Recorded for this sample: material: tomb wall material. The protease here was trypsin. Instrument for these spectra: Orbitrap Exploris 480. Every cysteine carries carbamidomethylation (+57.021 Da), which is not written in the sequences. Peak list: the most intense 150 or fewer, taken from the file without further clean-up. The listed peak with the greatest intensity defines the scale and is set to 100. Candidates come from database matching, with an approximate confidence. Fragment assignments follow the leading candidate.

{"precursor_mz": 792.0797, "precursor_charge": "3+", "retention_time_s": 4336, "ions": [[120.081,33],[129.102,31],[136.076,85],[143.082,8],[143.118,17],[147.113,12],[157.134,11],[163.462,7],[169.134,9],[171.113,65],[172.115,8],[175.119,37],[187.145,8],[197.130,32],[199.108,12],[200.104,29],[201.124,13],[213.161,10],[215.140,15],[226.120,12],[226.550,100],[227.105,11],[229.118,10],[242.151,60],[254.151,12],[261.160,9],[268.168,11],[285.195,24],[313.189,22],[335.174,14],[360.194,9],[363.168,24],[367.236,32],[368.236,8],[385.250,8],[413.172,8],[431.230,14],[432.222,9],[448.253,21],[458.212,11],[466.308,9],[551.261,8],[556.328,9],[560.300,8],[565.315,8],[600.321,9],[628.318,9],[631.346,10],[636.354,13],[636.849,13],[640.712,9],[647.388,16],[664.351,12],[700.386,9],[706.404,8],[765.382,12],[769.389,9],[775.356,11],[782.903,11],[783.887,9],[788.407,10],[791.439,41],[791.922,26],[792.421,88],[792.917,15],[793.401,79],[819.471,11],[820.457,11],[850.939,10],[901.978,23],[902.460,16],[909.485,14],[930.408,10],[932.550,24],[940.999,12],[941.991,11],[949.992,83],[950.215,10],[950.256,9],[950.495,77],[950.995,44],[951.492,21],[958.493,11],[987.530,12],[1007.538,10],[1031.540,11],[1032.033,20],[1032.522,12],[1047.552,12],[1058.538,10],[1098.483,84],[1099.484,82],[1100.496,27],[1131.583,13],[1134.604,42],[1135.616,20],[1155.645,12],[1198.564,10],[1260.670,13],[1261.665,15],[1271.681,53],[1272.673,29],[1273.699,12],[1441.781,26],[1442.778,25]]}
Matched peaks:
imm Y: 136.076
a2: 143.118
b2: 171.113
b2 13C: 172.115
y1: 175.119
int. GAA: 200.104
b3: 242.151
a4: 285.195
b4: 313.189
int. GAAY: 363.168
y5: 647.388
b15-H2O++: 769.389
y7: 819.471
y15++: 850.939
y8: 932.550
y17-H2O++: 940.999
y17++: 949.992
y17++ 13C: 950.495
y17++ 13C2: 950.995
y17++ 13C3: 951.492
y18++: 1031.540
y18++ 13C: 1032.033
y19-NH3++: 1058.538
y10: 1134.604
y10 13C: 1135.616
y11: 1271.681
y11 13C: 1272.673
y13: 1441.781
y13 13C: 1442.778
Interpretation: IGAAYPTCVGIHSDITAPYLVR - 99%
Mods: only the fixed ones
Theoretical neutral mass: 2373.2151 Da
Precursor error: +0.9 ppm
Measured neutral mass: 2373.217 Da
Order not fixed by the main ion series: I1-G2, P6-T7, C8-V9, G10-I11, S13-D14, T16-A17, P18-V21